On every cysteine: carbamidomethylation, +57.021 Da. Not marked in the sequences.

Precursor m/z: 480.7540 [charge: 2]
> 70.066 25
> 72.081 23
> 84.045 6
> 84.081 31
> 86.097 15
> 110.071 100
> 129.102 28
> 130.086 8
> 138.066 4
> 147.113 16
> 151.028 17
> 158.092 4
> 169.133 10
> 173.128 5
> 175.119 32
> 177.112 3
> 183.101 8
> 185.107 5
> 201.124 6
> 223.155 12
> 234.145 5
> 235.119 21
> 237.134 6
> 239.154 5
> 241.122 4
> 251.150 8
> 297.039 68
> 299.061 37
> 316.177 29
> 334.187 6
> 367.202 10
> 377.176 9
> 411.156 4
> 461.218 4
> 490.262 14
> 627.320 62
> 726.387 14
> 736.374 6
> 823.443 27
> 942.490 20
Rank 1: HPVHISDR
Probability correct: 0.99
PTMs: none; Molecular formula: C41H65N15O12; Theoretical neutral mass: 959.4937 Da; Precursor mass error: -0.3 ppm; Matched intensity: 58%; Protein: Putative sorting and assembly machinery (Sam50) protein (A0A3Q0KSI1); Stretches of unproven order: S6-D7
Annotated peaks: 70.066 -> imm P, 72.081 -> imm V, 86.097 -> imm L/I, 110.071 -> imm H, 158.092 -> y1-NH3, 173.128 -> internal IS-CO, 175.119 -> y1, 201.124 -> internal IS, 223.155 -> internal HI-CO, 235.119 -> b2, 237.134 -> internal VH, 251.150 -> internal HI, 316.177 -> b3-H2O, 334.187 -> b3, 377.176 -> y3, 490.262 -> y4, 627.320 -> y5, 726.387 -> y6, 823.443 -> y7

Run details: Sampled organism(s): Schistosoma mansoni. Sample conditions: material: male head; time: adult, 45 days after mouse infection; sex: male. The protein sample was treated with trypsin for digestion.